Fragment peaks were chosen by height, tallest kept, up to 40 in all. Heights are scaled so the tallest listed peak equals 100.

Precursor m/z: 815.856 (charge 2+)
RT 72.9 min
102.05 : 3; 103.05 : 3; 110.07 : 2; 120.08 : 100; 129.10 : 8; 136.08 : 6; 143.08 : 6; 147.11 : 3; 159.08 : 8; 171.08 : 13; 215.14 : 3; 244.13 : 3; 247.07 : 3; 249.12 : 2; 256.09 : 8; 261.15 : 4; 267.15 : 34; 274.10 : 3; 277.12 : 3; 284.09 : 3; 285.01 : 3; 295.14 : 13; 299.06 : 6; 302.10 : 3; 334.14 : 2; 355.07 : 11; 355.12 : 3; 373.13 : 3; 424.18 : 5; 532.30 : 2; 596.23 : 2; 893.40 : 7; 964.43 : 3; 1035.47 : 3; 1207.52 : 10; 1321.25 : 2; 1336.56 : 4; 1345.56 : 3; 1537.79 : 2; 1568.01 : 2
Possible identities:
* FFEGDAADMDSALNK, 99%
Modified residues: none
Elemental formula: C70H103N17O26S
Calculated monoisotopic mass: 1629.6981 Da
Bond coverage: 8 of 14
Organism: Brugia malayi
Neutral mass: 1629.697 Da
Stretches of unproven order: G4-D5, D8-D10, S11-L13
Explained peaks: y1 at 147.11, y2 at 261.15, y5 at 532.30, y8 at 893.40, y9 at 964.43, y10 at 1035.47, y12 at 1207.52, y13 at 1336.56, b2 at 295.14, b3 at 424.18, b5 at 596.23, y1-H2O at 129.10, y2-NH3 at 244.13, a2 at 267.15, AA internal at 143.08, SA internal at 159.08, DM internal at 247.07, FE-CO internal at 249.12, DSA-H2O internal at 256.09, DSA internal at 274.10, FE internal at 277.12, EGD-H2O internal at 284.09, EGD internal at 302.10, FEG internal at 334.14, EGDA internal at 373.13, imm E at 102.05, imm F at 120.08

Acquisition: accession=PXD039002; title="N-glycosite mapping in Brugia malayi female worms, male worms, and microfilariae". The sample was prepared from Brugia malayi. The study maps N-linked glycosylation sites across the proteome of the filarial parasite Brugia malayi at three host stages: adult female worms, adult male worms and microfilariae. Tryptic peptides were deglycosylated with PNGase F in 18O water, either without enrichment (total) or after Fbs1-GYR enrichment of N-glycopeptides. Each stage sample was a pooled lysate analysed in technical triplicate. Sample details: material: whole worms; time: adult female; treatment: PNGase F deglycosylation in 18O water; extract: total tryptic peptides (no enrichment). Enzyme used for proteolysis: trypsin. Fragmentation: HCD; instrument: Q Exactive.